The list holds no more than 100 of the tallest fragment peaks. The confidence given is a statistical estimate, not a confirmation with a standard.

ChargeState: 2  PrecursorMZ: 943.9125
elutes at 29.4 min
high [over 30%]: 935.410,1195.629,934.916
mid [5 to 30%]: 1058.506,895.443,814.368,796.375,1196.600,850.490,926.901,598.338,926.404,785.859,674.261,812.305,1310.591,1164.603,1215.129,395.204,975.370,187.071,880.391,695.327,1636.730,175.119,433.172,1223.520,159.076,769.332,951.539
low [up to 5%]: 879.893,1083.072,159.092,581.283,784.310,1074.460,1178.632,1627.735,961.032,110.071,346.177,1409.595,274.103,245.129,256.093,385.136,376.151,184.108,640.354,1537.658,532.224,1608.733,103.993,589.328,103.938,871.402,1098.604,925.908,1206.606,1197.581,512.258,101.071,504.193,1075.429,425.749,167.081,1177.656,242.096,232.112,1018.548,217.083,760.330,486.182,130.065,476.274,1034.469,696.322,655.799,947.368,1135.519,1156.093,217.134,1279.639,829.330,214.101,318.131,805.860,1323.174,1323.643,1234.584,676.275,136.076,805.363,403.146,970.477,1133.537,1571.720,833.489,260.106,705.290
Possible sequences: {"QMGPYDHYVTNWGYR": "probable, 90%"}
Formula: C86H115N23O24S
Calculated monoisotopic mass: 1885.8206 Da
Mass error: -5.4 ppm
Explained intensity: 50%
Backbone bonds with an ion: 11 of 14
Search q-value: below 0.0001
Source protein: Zinc-dependent metalloprotease (Celly_1656, F0RAS4)
Observed mass: 1885.810 Da
Fragment matches:
175.119,y(1) +R
395.204,y(3) +GY
581.283,y(4) +W
695.327,y(5) +N
796.375,y(6) +T
895.443,y(7) +V
1058.506,y(8) +Y
1310.591,y(10) +DH
655.799,y(10)++
785.859,y(12)++ +PY
1627.735,y(13) +G
814.368,y(13)++
879.893,y(14)++ +M
260.106,b(2) +QM
829.330,b(7)
805.363,y(13)-H2O++
805.860,y(13)-NH3++
242.096,b(2)-H2O
674.261,b(6)-H2O
812.305,b(7)-NH3
975.370,b(8)-NH3
101.071,a(1)
232.112,a(2)
934.916,p-H2O++
935.410,p-NH3++
376.151,int(PYD)
433.172,int(GPYD)
676.275,int(PYDHY)
110.071,imm H
136.076,imm Y
159.092,imm W
880.391,y(14)++ iso1

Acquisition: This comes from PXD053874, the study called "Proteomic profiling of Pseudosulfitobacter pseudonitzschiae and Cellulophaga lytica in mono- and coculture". The study covers Cellulophaga lytica and Pseudosulfitobacter pseudonitzschiae. The sample: material: cells from agar colonies; medium: RMAR agar (1.2% agar). Enzyme: trypsin. Fragment spectra were generated by HCD and measured on Orbitrap Exploris 480.